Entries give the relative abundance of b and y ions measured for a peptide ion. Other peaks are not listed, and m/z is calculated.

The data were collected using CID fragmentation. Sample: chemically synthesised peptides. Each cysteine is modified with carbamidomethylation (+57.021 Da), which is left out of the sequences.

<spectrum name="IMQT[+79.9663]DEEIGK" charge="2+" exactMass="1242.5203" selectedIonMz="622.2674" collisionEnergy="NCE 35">
<m_z>204.134 245.132 317.218 345.669 373.190 436.176 446.261 500.205 554.204 565.725 575.304 669.231 690.330 798.274 871.344 927.317 999.403 1040.401 1097.422 1130.443</m_z>
<i>42 28 49 2 23 4 34 80 6 100 44 27 59 18 38 22 32 47 6 5</i>
<assignment>"y2" "b2" "y3" "y6^2" "b3" "y7^2" "y4" "y8^2" "b4" "y9^2" "y5" "b5" "y6" "b6" "y7" "b7" "y8" "b8" "b9" "y9"</assignment>
</spectrum>

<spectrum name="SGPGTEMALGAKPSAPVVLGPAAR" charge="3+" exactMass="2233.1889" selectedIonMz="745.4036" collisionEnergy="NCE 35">
<m_z>400.183 414.246 440.274 471.267 475.793 529.225 567.835 584.352 599.300 631.883 642.816 660.266 667.401 678.335 683.420 695.912 726.861 731.303 752.454 776.395 782.488 787.972 825.930 844.387 853.493 879.541 882.472 901.408 910.982 918.014 950.578 959.509 968.538 972.445 997.049 1037.610 1045.575 1100.541 1134.663 1284.625 1355.662</m_z>
<i>3 23 28 100 3 3 24 41 4 18 5 7 14 11 30 62 3 7 11 7 8 22 39 22 30 50 51 8 15 32 4 1 15 24 14 4 5 23 22 1 15</i>
<assignment>"b5" "y4" "y9^2" "y5" "y10^2" "b6" "y12^2" "y6" "b13^2" "y13^2" "b14^2" "b7" "y14^2" "b15^2" "y7" "y15^2" "b16^2" "b8" "y16^2" "b17^2" "y8" "y17^2" "b18^2" "b9" "y18^2" "y9" "b19^2" "b10" "b20^2" "y19^2" "y10" "b21^2" "y20^2" "b11" "y21^2" "y11" "y22^2" "b12" "y12" "b14" "b15"</assignment>
</spectrum>

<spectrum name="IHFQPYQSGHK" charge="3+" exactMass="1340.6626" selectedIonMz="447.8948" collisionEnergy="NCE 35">
<m_z>147.113 199.613 214.616 251.150 278.646 284.172 312.169 341.193 393.700 398.219 408.704 428.225 457.730 472.733 501.246 526.277 529.756 546.267 556.284 598.286 614.797 623.330 719.347 786.393 816.400</m_z>
<i>3 2 2 48 3 2 16 7 18 13 24 45 5 2 4 41 8 100 56 11 23 22 4 7 39</i>
<assignment>"y1" "b3^2" "y4^2" "b2" "y5^2" "y2" "b5^2" "y3" "b6^2" "b3" "y7^2" "y4" "b7^2" "y8^2" "b8^2" "b4" "b9^2" "y9^2" "y5" "b10^2" "y10^2" "b5" "y6" "b6" "y7"</assignment>
</spectrum>

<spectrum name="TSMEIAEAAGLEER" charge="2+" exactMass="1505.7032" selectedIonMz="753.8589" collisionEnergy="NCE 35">
<m_z>304.162 433.204 449.170 546.288 562.254 603.310 633.291 674.347 703.335 745.384 762.334 833.371 874.427 904.408 945.464 961.430 1058.548 1074.514 1187.590 1203.556 1332.599</m_z>
<i>10 31 10 17 22 100 19 52 2 26 6 34 43 63 77 18 10 30 6 9 5</i>
<assignment>"y2" "y3" "b4" "y4" "b5" "y5" "b6" "y6" "y13^2" "y7" "b7" "b8" "y8" "b9" "y9" "b10" "y10" "b11" "y11" "b12" "b13"</assignment>
</spectrum>

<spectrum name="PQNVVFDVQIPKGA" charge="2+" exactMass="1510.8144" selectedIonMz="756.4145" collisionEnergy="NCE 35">
<m_z>226.119 275.171 340.162 356.721 372.224 439.230 485.308 487.769 537.303 538.298 586.837 613.367 643.859 683.380 685.367 707.888 711.891 712.435 800.394 827.462 899.462 974.531 1027.521 1073.599 1140.605 1172.667 1237.658 1286.710</m_z>
<i>13 3 15 1 75 21 18 2 2 20 4 13 10 5 23 9 64 77 18 18 13 50 21 51 100 13 4 25</i>
<assignment>"b2" "y3" "b3" "y7^2" "y4" "b4" "y5" "y9^2" "y10^2" "b5" "y11^2" "y6" "y12^2" "b12^2" "b6" "y13^2" "b13^2" "y7" "b7" "y8" "b8" "y9" "b9" "y10" "b10" "y11" "b11" "y12"</assignment>
</spectrum>

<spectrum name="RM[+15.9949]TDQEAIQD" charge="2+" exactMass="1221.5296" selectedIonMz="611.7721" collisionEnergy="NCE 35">
<m_z>262.103 304.144 375.187 389.163 405.191 424.682 446.225 481.224 520.218 545.253 575.267 648.277 703.326 777.320 848.357 919.400 961.441</m_z>
<i>24 1 5 1 2 24 4 79 3 73 7 5 2 6 42 1 100</i>
<assignment>"y2" "b2" "y3" "b6^2" "b3" "b7^2" "y4" "b8^2" "b4" "b9^2" "y5" "b5" "y6" "b6" "b7" "y8" "b8"</assignment>
</spectrum>

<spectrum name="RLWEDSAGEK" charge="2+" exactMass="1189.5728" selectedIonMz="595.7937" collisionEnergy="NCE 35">
<m_z>270.192 276.155 333.177 404.214 456.272 458.220 491.246 585.314 606.273 700.341 735.316 787.373 858.410 915.432 921.395 1034.479 1044.474</m_z>
<i>2 3 15 6 4 1 86 15 11 100 3 11 24 29 5 6 54</i>
<assignment>"b2" "y2" "y3" "y4" "b3" "b8^2" "y5" "b4" "y6" "b5" "y7" "b6" "b7" "b8" "y8" "y9" "b9"</assignment>
</spectrum>

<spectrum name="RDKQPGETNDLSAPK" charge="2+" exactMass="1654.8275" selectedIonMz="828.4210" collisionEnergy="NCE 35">
<m_z>244.166 272.135 315.203 400.230 402.235 513.752 515.319 516.254 528.289 571.265 625.342 627.807 630.346 671.323 682.363 692.857 706.842 744.389 755.368 811.406 845.436 912.453 974.479 1026.496 1031.500 1128.553 1141.523 1254.607 1256.612 1341.639 1384.707 1412.676</m_z>
<i>14 10 6 7 9 1 42 7 23 5 3 3 4 8 4 6 33 4 6 27 13 2 2 5 2 42 77 18 3 14 31 100</i>
<assignment>"y2" "b2" "y3" "b3" "y4" "b9^2" "y5" "y10^2" "b4" "b10^2" "b5" "b11^2" "y6" "b12^2" "b6" "y13^2" "b13^2" "y7" "b14^2" "b7" "y8" "b8" "y9" "b9" "y10" "y11" "b10" "b11" "y12" "b12" "y13" "b13"</assignment>
</spectrum>

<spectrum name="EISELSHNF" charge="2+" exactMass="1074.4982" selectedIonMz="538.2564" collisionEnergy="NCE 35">
<m_z>166.086 243.134 252.614 280.129 309.156 330.166 373.677 417.188 455.717 459.209 473.735 504.220 572.293 617.304 659.325 746.347 833.379 910.427</m_z>
<i>21 15 5 3 3 10 5 49 100 13 15 64 18 41 5 8 46 23</i>
<assignment>"y1" "b2" "y4^2" "y2" "y5^2" "b3" "y6^2" "y3" "b8^2" "b4" "y8^2" "y4" "b5" "y5" "b6" "y6" "y7" "b8"</assignment>
</spectrum>